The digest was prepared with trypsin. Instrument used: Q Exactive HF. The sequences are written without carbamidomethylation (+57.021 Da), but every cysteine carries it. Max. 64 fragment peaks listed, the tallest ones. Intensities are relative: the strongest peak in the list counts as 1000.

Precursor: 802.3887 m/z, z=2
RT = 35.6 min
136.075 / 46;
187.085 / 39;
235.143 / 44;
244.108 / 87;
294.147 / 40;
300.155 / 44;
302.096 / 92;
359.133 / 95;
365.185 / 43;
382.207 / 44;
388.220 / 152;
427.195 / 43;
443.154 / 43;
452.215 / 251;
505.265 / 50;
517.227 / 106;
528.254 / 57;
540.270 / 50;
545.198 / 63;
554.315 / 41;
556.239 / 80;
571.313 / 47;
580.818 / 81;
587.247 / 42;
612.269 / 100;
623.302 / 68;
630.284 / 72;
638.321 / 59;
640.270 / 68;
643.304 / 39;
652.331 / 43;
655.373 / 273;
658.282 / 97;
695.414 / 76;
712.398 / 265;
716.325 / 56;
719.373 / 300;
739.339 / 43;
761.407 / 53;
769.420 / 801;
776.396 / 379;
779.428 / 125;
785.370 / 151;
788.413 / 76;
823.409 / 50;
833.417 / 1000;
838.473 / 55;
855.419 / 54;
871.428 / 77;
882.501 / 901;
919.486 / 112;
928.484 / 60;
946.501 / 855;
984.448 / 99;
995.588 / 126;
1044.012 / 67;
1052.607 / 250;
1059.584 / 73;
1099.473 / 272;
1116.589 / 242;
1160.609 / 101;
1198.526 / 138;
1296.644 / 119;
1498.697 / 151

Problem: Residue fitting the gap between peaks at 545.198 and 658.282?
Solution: Between the peaks lies a gap of 113.084, matching leucine or isoleucine (L/I), for which the residue mass is 113.084.

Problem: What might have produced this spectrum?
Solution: GWDEGILGGPGISAM(+15.99)K
Certainty: 99%

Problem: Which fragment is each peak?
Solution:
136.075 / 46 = ?;
187.085 / 39 = ?;
235.143 / 44 = ?;
244.108 / 87 = b2;
294.147 / 40 = y2;
300.155 / 44 = internal EGI;
302.096 / 92 = internal DEG;
359.133 / 95 = b3;
365.185 / 43 = y3;
382.207 / 44 = ?;
388.220 / 152 = y4-CH4SO;
427.195 / 43 = ?;
443.154 / 43 = ?;
452.215 / 251 = y4;
505.265 / 50 = ?;
517.227 / 106 = ?;
528.254 / 57 = ?;
540.270 / 50 = ?;
545.198 / 63 = b5;
554.315 / 41 = ?;
556.239 / 80 = ?;
571.313 / 47 = ?;
580.818 / 81 = ?;
587.247 / 42 = ?;
612.269 / 100 = ?;
623.302 / 68 = ?;
630.284 / 72 = a6;
638.321 / 59 = ?;
640.270 / 68 = b6-H2O;
643.304 / 39 = ?;
652.331 / 43 = ?;
655.373 / 273 = y7-CH4SO;
658.282 / 97 = b6;
695.414 / 76 = ?;
712.398 / 265 = y8-CH4SO;
716.325 / 56 = ?;
719.373 / 300 = y7;
739.339 / 43 = ?;
761.407 / 53 = ?;
769.420 / 801 = y9-CH4SO;
776.396 / 379 = y8;
779.428 / 125 = ?;
785.370 / 151 = ?;
788.413 / 76 = ?;
823.409 / 50 = ?;
833.417 / 1000 = y9;
838.473 / 55 = ?;
855.419 / 54 = ?;
871.428 / 77 = ?;
882.501 / 901 = y10-CH4SO;
919.486 / 112 = ?;
928.484 / 60 = y10-H2O;
946.501 / 855 = y10;
984.448 / 99 = ?;
995.588 / 126 = y11-CH4SO;
1044.012 / 67 = ?;
1052.607 / 250 = y12-CH4SO;
1059.584 / 73 = y11;
1099.473 / 272 = ?;
1116.589 / 242 = ?;
1160.609 / 101 = ?;
1198.526 / 138 = ?;
1296.644 / 119 = ?;
1498.697 / 151 = ?

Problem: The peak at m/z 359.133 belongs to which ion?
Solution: m/z 359.133 = b3; the first 3 residues (GWD), charge 1+.

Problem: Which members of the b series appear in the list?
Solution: b2, b3, b5 and b6.

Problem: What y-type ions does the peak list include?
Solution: y2, y3, y4, y7, y8, y9, y10 and y11.

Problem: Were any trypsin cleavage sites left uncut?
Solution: Missed sites: 0.